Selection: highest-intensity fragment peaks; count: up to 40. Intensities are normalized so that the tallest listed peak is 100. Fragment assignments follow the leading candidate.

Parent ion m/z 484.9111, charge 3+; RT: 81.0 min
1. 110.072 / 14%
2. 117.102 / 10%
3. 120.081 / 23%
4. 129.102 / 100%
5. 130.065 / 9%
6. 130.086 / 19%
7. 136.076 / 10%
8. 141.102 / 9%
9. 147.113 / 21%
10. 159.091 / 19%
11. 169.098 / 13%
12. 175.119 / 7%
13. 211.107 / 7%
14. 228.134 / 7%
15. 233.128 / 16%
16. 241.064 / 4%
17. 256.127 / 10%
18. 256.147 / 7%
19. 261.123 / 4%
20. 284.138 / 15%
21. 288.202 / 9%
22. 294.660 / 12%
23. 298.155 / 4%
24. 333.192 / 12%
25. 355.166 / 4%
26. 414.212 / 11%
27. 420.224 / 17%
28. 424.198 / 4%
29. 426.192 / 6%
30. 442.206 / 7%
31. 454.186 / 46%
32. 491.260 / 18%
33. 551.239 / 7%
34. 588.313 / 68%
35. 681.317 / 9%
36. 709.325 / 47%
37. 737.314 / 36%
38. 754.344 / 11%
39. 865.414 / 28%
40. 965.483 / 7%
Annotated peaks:
129.10	y1-H2O
588.31	y5
709.33	a6
454.19	b4
737.31	b6
865.41	b7
147.11	y1
159.09	immonium W
130.09	y1-NH3
491.26	y4
420.22	y3
284.14	int(PW)
169.10	int(PA)
294.66	y5²⁺
333.19	y2
256.13	int(PAS)
141.10	int(PA-CO)
442.21	int(PASW)
551.24	b5
426.19	a4
241.06	b2
ID: C[Pyro-carbamidomethyl]PGRPWKPASWK (favoured)
Neutral mass: 1451.711 Da

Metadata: The proteins were cleaved with trypsin. What were the spectra measured on? Q Exactive Plus.